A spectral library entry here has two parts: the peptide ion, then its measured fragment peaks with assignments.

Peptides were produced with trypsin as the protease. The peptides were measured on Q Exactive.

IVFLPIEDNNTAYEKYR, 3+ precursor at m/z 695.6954
(136.08, 100) Imm-Y
(233.13, 46)
(183.15, 42)
(120.08, 39) Imm-F
(185.17, 38) a2
(213.16, 36) b2
(718.37, 34)
(918.44, 33)
(581.31, 31)
(104.05, 29)
(175.12, 26) y1
(408.14, 26)
(147.11, 24)
(129.10, 24)
(110.07, 22)
(1402.61, 22) y11
(376.15, 21)
(1046.51, 20)
(1158.54, 19) y9
(211.14, 18)
(245.08, 17)
(434.24, 17)
(1174.56, 16)
(130.09, 15)
(279.10, 15)
(101.07, 15)
(847.40, 14)
(175.09, 13)
(993.51, 13)
(758.38, 13) y5
(1389.69, 13)
(1157.53, 12)
(1305.59, 12)
(318.11, 11)
(397.17, 11)
(215.14, 11)
(505.19, 9)
(1102.50, 9)
(249.16, 9)
(665.34, 9)
(261.12, 8)
(668.26, 8)
(260.20, 8)
(1258.65, 8)
(807.38, 8)
(1215.58, 7)
(333.19, 7)
(203.08, 7)
(848.40, 7)
(466.28, 7) y3
(906.47, 7)
(829.42, 6) y6
(267.12, 6)
(259.13, 6)
(359.69, 6)
(1047.49, 6)
(1273.58, 6) y10
(1412.65, 6)
(102.06, 6) Imm-E
(1129.51, 5)
(227.07, 5)
(338.18, 5) y2
(119.05, 5)
(1157.56, 5)
Posterior probability: 0.99

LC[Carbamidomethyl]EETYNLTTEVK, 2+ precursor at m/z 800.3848
(131.12, 100)
(274.12, 47) b2
(577.32, 41) y5
(136.08, 37) Imm-Y
(290.08, 33) internal C[Carbamidomethyl]E
(257.10, 31)
(183.11, 30)
(147.11, 30) y1
(129.10, 29) y1-18
(102.06, 26) Imm-E
(157.13, 24)
(476.27, 24) y4
(1326.64, 24) y11
(1068.55, 24) y9
(246.13, 23) a2
(246.18, 22) y2
(419.12, 22) internal C[Carbamidomethyl]EE
(967.51, 21) y8
(262.09, 21) internal C[Carbamidomethyl]E-28
(133.04, 20) Imm-C(cam)
(120.08, 19)
(278.11, 17) internal YN
(1197.60, 16) y10
(130.09, 16) y1-17
(231.10, 15) internal ET
(199.07, 15)
(357.21, 14) y3-18
(379.16, 14) internal TYN
(312.16, 14)
(199.05, 12)
(804.44, 10) y7
(342.13, 8)
(690.41, 8) y6
(403.16, 8) b3
(314.13, 7)
(1328.61, 7)
(620.22, 6)
(1309.62, 6) y11-17
(375.22, 6) y3
(1390.60, 6)
(171.08, 6)
(228.13, 5) internal NL
(259.09, 5) internal EE
(934.44, 5)
(185.09, 5) internal TT-18
(110.07, 5)
(823.38, 5)
(787.41, 5) y7-17
(203.10, 5) internal TT
(621.29, 4)
(204.13, 4)
(589.78, 4)
(376.15, 4)
(213.09, 4)
(237.13, 4)
(273.05, 4)
(235.11, 3)
(200.14, 3) internal NL-28
(174.12, 3)
(221.71, 3)
(131.10, 3)
Posterior probability: 0.99

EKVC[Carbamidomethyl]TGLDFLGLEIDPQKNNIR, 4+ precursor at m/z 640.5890
(869.50, 100) y7
(120.08, 49) Imm-F
(1396.76, 34) y12
(143.12, 19) internal GL-28
(171.11, 19) internal GL
(984.53, 13) y8
(903.43, 12) b8
(1097.60, 12) y9
(644.39, 12) y5
(1226.65, 12) y10
(300.16, 10) internal GLE
(129.10, 8)
(1509.84, 7) y13
(516.29, 7) y4
(215.14, 7) internal LE-28
(451.23, 7)
(852.47, 6) y7-17
(175.12, 6) y1
(772.44, 6) y6
(235.11, 6) internal DF-28
(240.13, 5) b2-18
(203.10, 4)
(136.08, 4)
(197.13, 4)
(1339.73, 4) y11
(243.13, 4) internal LE
(1208.63, 4) y10-18
(1050.49, 4) b9
(207.11, 3)
(340.15, 3) internal EID-18
(387.19, 3) internal TGLD
(885.41, 3) b8-18
(233.17, 3)
(103.05, 3)
(225.12, 3) internal LE-18
(115.09, 2)
(286.14, 2) internal GLD
(263.10, 2) internal DF
(417.73, 2)
(413.24, 2) internal LGLE
(229.12, 2) internal LD
(547.22, 2)
(881.41, 2)
(258.14, 2) b2
(402.25, 2) y3
(788.40, 2) b7
(339.20, 2) b3-18
(101.07, 2) Imm-Q
(357.21, 2) b3
(257.12, 2)
(262.09, 2) internal C[Carbamidomethyl]T
(614.33, 2)
(358.16, 2) internal EID
(260.11, 1) internal VC[Carbamidomethyl]
(284.20, 1) internal LGL
(159.09, 1)
(657.30, 1) b6-18
(1032.48, 1) b9-18
(700.38, 1)
(690.38, 1)
(222.12, 1)
(600.29, 1) b5-18
Posterior probability: 0.99